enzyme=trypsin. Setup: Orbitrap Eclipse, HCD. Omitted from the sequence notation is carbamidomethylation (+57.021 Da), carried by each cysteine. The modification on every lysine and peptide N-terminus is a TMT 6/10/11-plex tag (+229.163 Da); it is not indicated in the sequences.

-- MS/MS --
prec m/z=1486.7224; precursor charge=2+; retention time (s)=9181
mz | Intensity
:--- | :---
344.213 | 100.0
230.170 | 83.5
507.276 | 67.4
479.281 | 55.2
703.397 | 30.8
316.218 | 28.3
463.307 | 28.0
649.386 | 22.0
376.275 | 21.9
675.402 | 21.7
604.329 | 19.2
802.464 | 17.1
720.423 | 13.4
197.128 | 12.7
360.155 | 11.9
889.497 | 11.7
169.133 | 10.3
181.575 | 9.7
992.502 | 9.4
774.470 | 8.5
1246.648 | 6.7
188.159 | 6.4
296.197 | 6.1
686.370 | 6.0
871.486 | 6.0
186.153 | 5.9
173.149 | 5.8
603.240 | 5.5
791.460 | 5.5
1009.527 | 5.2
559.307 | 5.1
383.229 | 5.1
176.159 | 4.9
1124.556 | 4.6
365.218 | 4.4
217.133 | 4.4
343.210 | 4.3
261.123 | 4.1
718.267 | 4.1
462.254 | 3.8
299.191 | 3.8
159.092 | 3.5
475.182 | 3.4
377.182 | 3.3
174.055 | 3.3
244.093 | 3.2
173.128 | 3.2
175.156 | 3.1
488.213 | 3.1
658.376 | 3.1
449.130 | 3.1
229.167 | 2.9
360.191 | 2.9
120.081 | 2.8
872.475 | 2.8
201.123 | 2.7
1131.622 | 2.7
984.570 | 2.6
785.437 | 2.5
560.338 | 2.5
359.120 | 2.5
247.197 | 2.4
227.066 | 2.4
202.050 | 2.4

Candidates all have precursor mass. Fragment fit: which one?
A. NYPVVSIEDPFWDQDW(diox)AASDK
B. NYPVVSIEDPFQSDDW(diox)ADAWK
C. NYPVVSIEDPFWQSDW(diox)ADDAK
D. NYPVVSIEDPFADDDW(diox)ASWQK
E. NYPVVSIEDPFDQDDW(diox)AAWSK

E, that is, NYPVVSIEDPFDQDDW(diox)AAWSK. Matched b and y ions per candidate: 10 for A, 9 for B, 9 for C, 9 for D and 15 for E.

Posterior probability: 90%
Assignments:
| m/z | ion |
|---|---|
| 376.28 | y1+ |
| 463.31 | y2+ |
| 649.39 | y3+ |
| 720.42 | y4+ |
| 791.46 | y5+ |
| 1009.53 | y6+ |
| 1124.56 | y7+ |
| 344.21 | b1+ |
| 507.28 | b2+ |
| 604.33 | b3+ |
| 703.40 | b4+ |
| 802.46 | b5+ |
| 889.50 | b6+ |
| 1131.62 | b8+ |
| 1246.65 | b9+ |
| 992.50 | y6-NH3+ |
| 686.37 | b4-NH3+ |
| 785.44 | b5-NH3+ |
| 871.49 | b6-H2O+ |
| 872.48 | b6-NH3+ |
| 984.57 | b7-H2O+ |
| 316.22 | a1+ |
| 479.28 | a2+ |
| 675.40 | a4+ |
| 774.47 | a5+ |
| 169.13 | int PV-CO |
| 173.13 | int SI-CO |
| 197.13 | int PV |
| 201.12 | int SI |
| 244.09 | int DQ |
| 261.12 | int YP |
| 296.20 | int PVV |
| 359.12 | int DQD |
| 360.16 | int DPF |
| 360.19 | int YPV |
| 383.23 | int PVVS |
| 449.13 | int DDW(diox) |
| 475.18 | int DPFD |
| 488.21 | int PFDQ |
| 603.24 | int PFDQD |
| 718.27 | int PFDQDD |
| 120.08 | Imm-F |
| 159.09 | Imm-W |
| 230.17 | tag ion |